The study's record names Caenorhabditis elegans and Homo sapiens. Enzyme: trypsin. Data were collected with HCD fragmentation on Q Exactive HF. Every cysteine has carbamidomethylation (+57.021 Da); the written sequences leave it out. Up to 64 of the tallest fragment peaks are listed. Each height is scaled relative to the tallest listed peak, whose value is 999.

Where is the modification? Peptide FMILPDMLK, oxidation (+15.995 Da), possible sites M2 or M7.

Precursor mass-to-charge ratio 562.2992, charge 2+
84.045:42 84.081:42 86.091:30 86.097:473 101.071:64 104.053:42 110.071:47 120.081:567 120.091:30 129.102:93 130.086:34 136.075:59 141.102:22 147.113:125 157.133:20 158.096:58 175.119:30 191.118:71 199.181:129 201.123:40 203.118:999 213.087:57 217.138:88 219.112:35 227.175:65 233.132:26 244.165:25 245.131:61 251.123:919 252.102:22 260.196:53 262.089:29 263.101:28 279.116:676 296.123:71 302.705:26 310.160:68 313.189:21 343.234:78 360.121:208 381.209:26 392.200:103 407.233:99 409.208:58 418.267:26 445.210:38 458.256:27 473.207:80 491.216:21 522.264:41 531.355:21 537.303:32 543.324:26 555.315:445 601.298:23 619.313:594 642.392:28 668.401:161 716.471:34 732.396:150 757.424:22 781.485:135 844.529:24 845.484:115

Localization to M7 is in line with b2 at 279.116, y5 at 619.313 and y6 at 732.396; localization to M2 is not. The site turns out to be M7: FMILPDM[+15.9949]LK.

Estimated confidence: 0.99
Peak assignments: {"147.113": "y1 +K", "260.196": "y2 +L", "407.233": "y3 +M[+15.9949]", "522.264": "y4 +D", "619.313": "y5 +P", "310.160": "y5++", "732.396": "y6 +L", "845.484": "y7 +I", "279.116": "b2 +FM", "392.200": "b3 +I", "129.102": "y1-H2O", "130.086": "y1-NH3", "343.234": "y3-CH4SO", "555.315": "y5-CH4SO", "601.298": "y5-H2O", "668.401": "y6-CH4SO", "781.485": "y7-CH4SO", "251.123": "a2", "199.181": "internal-IL-CO", "213.087": "internal-PD", "217.138": "internal-MI-CO", "227.175": "internal-IL", "245.131": "internal-MI", "360.121": "internal-PDM[+15.9949]", "473.207": "internal-LPDM[+15.9949]", "84.081": "imm K-NH3", "86.097": "imm L/I", "104.053": "imm M", "120.081": "imm F"}